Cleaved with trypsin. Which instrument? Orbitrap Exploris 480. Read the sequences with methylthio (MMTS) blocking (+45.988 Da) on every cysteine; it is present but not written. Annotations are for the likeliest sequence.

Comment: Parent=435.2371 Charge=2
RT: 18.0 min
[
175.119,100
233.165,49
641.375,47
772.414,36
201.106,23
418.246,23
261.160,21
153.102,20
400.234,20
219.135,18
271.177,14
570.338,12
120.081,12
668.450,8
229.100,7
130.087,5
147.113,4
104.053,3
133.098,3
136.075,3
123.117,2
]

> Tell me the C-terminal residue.
Arginine, i.e. R.

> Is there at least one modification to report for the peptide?
No, none.

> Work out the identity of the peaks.
175.119 [y1], 570.338 [y5], 641.375 [y6], 772.414 [y7], 229.100 [b2], 201.106 [a2], 104.053 [immonium M]

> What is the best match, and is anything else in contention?
PMAGQLPR
Confidence: 0.99

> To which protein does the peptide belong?
Prohibitin (EOD39_13947, A0A662YMN1, Acipenser ruthenus), residues 97 to 104 (not unique: other genes encoding it, 1).

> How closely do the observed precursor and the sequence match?
Error in ppm: +0.8 (calculated m/z 435.2367).